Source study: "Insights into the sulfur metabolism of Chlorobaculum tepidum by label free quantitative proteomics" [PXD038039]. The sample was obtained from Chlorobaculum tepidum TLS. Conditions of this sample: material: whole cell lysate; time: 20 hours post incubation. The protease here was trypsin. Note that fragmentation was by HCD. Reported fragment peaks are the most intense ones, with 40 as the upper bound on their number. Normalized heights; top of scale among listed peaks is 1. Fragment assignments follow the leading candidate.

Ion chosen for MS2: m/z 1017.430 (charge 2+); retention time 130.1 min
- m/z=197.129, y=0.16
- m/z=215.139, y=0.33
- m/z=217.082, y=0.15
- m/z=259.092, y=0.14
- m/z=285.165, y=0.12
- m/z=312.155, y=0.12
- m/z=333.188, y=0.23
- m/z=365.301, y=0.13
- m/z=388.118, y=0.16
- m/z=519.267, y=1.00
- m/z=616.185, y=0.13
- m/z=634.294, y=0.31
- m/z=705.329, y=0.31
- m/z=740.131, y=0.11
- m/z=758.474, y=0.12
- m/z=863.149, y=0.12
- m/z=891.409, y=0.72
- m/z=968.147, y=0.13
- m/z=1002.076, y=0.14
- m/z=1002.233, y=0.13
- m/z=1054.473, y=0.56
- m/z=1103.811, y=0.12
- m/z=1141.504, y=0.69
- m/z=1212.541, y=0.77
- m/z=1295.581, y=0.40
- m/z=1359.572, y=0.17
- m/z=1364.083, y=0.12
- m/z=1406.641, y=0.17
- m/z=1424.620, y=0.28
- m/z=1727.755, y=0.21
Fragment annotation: 215.139 (a2+), 217.082 (internal SE), 259.092 (internal EE), 312.155 (b3-H2O+), 333.188 (y3+), 519.267 (y4+), 634.294 (y5+), 705.329 (y6+), 891.409 (y7+), 1054.473 (y8+), 1141.504 (y9+), 1212.541 (y10+), 1295.581 (y11-CH4SO+), 1359.572 (y11+), 1424.620 (y12-CH4SO+)
Best match: ELSSEEM[Oxidation]ASYWADWASR (99%)
Mods: oxidation on M7
Share of listed intensity explained: 75%
Bond coverage: 9 of 16
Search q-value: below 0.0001
From protein: Enolase 2 (eno2, Q8KG25)
Position in protein: 274-290
Precursor neutral mass: 2032.845 Da